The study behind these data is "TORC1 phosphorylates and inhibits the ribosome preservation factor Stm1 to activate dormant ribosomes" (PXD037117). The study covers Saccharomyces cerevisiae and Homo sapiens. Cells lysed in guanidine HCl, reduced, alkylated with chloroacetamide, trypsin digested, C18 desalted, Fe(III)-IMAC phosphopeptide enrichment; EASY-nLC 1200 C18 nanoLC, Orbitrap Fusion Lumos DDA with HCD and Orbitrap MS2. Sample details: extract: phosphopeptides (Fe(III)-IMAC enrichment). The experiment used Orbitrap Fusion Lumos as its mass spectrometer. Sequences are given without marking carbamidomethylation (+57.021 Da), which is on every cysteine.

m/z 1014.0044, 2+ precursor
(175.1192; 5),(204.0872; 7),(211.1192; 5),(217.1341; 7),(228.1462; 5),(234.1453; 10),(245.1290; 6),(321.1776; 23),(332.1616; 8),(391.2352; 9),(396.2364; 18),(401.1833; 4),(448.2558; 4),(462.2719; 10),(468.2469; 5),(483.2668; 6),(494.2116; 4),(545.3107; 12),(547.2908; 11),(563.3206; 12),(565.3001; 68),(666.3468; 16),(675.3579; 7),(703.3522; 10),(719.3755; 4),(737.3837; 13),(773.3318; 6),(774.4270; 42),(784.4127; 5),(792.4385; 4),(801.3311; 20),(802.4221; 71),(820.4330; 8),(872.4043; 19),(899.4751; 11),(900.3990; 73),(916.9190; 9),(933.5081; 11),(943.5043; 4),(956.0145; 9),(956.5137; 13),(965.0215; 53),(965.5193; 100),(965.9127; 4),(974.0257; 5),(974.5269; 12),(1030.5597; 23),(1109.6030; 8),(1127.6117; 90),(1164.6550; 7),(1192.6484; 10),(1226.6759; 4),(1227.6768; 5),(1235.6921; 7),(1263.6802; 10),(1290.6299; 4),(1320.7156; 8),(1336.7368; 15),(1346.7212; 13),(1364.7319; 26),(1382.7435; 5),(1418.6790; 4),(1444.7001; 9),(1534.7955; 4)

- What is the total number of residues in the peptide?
  It has 19 residues.

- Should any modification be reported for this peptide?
  Affirmative: phosphorylation on S4.

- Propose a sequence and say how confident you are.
  ARVS[+79.9663]SGYVPPPVATPFSSK 85%; ARVSS[+79.9663]GYVPPPVATPFSSK 10%
The doubt is over which residue is modified.

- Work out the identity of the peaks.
  234.15 [y2+], 321.18 [y3+], 468.25 [y4+], 565.30 [y5+], 666.35 [y6+], 737.38 [y7+], 933.51 [y9+], 1030.56 [y10+], 1127.61 [y11+], 1226.68 [y12+], 228.15 [b2+], 494.21 [b4+], 801.33 [b7+], 900.40 [b8+], 1290.63 [b12+], 547.29 [y5-H2O+], 719.38 [y7-H2O+], 1109.60 [y11-H2O+], 211.12 [b2-NH3+], 396.24 [b4-H3PO4+], 483.27 [b5-H3PO4+], 703.35 [b7-H3PO4+], 802.42 [b8-H3PO4+], 899.48 [b9-H3PO4+], 1192.65 [b12-H3PO4+], 1263.68 [b13-H3PO4+], 1364.73 [b14-H3PO4+], 1444.70 [b14-H2O+], 773.33 [a7+], 872.40 [a8+], 965.02 [p-H3PO4++], 217.13 [internal PF-CO], 245.13 [internal PF], 332.16 [internal PFS], 391.24 [internal VPPP], 462.27 [internal PPPVA], 563.32 [internal PPPVAT], 965.52 [p-H3PO4++ isotope], 1227.68 [y12+ isotope]

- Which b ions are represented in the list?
  b2, b4, b7, b8 and b12.

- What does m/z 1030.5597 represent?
  The peak at m/z 1030.5597 comes from y10+, that is, the last 10 residues (PPVATPFSSK), charge 1+.

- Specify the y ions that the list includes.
  y2, y3, y4, y5, y6, y7, y9, y10, y11 and y12.

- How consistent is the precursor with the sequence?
  The expected m/z is 1014.0035, making the error +0.9 ppm.